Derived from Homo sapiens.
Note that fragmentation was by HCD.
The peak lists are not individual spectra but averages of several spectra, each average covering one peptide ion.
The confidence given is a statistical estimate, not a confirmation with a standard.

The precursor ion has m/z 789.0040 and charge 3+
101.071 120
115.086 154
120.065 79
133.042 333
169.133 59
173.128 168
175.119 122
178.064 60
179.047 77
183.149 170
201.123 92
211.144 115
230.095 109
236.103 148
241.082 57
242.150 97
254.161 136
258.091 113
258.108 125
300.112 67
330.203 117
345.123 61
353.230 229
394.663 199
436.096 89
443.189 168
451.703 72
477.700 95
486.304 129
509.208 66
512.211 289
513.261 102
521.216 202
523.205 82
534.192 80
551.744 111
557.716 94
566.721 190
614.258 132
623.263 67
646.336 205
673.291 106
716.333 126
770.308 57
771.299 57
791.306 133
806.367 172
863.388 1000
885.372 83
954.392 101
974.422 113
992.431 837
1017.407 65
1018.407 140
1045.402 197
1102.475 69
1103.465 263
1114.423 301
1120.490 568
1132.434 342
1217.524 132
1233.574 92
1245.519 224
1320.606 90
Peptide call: RPVC[Carbamidomethyl]C[Carbamidomethyl]DPC[Carbamidomethyl]SLQEGC[Carbamidomethyl]C[Carbamidomethyl]RPIT
Estimated confidence: 99%
Other possibilities: n/a
Monoisotopic mass: 2363.9901 Da
Annotated peaks:
- imm. Q, 101.071
- y1, 120.065
- imm. C(cam), 133.042
- int. SL-CO, 173.128
- int. PI-CO, 183.149
- int. SL, 201.123
- int. PI, 211.144
- int. PC[Carbamidomethyl]-CO, 230.095
- int. LQ, 242.150
- b2, 254.161
- int. PC[Carbamidomethyl], 258.091
- int. QE, 258.108
- y3, 330.203
- int. PC[Carbamidomethyl]S, 345.123
- b3, 353.230
- b6(2+), 394.663
- int. C[Carbamidomethyl]C[Carbamidomethyl]D, 436.096
- b7(2+), 443.189
- y4, 486.304
- b4, 513.261
- b8(2+), 523.205
- int. GC[Carbamidomethyl]C[Carbamidomethyl]R, 534.192
- y9-H2O(2+), 551.744
- b9-H2O(2+), 557.716
- b9(2+), 566.721
- b10-H2O(2+), 614.258
- b10(2+), 623.263
- y5, 646.336
- b5, 673.291
- b6-H2O, 770.308
- b6-NH3, 771.299
- y6, 806.367
- y7, 863.388
- b7, 885.372
- y8-H2O, 974.422
- y8, 992.431
- a8, 1017.407
- b16(2+), 1018.407
- b8, 1045.402
- y9-H2O, 1102.475
- y9-NH3, 1103.465
- b9-H2O, 1114.423
- y9, 1120.490
- b9, 1132.434
- a10, 1217.524
- y10, 1233.574
- b10, 1245.519
- y11, 1320.606